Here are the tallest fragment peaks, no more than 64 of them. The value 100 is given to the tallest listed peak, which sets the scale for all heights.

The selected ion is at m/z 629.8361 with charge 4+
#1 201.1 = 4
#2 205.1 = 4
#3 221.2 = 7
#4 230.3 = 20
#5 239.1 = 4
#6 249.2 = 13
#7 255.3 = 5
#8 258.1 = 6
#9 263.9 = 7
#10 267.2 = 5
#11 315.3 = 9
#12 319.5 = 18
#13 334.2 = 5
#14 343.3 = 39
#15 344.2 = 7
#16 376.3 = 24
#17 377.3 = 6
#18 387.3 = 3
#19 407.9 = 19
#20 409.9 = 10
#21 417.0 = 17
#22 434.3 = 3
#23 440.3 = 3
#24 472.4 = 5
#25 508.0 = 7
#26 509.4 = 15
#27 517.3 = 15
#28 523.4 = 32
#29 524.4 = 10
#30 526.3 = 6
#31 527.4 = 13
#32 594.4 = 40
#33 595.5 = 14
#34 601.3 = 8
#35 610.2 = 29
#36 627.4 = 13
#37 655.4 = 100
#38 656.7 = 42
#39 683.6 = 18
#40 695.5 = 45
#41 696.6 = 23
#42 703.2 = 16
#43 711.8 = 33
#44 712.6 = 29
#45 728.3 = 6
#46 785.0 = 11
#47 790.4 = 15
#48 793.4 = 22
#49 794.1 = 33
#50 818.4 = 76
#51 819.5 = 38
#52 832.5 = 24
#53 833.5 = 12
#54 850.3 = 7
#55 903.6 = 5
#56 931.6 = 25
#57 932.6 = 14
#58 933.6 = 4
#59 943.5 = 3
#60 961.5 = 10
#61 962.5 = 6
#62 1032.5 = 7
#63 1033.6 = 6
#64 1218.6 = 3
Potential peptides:
- [TMT6plex]-LPSQYLYGFGEAEHTAFK[TMT6plex], 99%
Formula: C113[13C]8H176N24[15N]2O32 | Calculated mass: 2515.3153 Da | Precursor mass error: -0.0 ppm | Share of listed intensity explained: 68% | Backbone bonds with an ion: 16 of 17 | From protein: Sucrase-isomaltase, intestinal (Sis, F8VQM5) | Position in protein: 1097-1114 | Precursor neutral mass: 2515.315 Da | Order not fixed by the main ion series: G10-E11
Matched peaks:
- 315.3: a1
- 343.3: b1
- 376.3: y1
- 377.3: y1 13C
- 409.9: b5²⁺
- 417.0: y5²⁺
- 440.3: b2
- 509.4: b3-H2O
- 523.4: y2
- 524.4: y2 13C
- 527.4: b3
- 594.4: y3
- 595.5: y3 13C
- 610.2: y9²⁺
- 627.4: a4
- 655.4: b4
- 683.6: y10²⁺
- 695.5: y4
- 696.6: y4 13C
- 711.8: y11²⁺
- 793.4: y12²⁺
- 818.4: b5
- 819.5: b5 13C
- 832.5: y5
- 833.5: y5 13C
- 903.6: a6
- 931.6: b6
- 932.6: b6 13C
- 943.5: y6-H2O
- 961.5: y6
- 962.5: y6 13C
- 1032.5: y7
- 1218.6: y9

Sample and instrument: Source species: Mus musculus. Enzymatic digestion was performed using trypsin. Note that the instrument was Orbitrap Eclipse. Fragment tolerance: 0.5 m/z.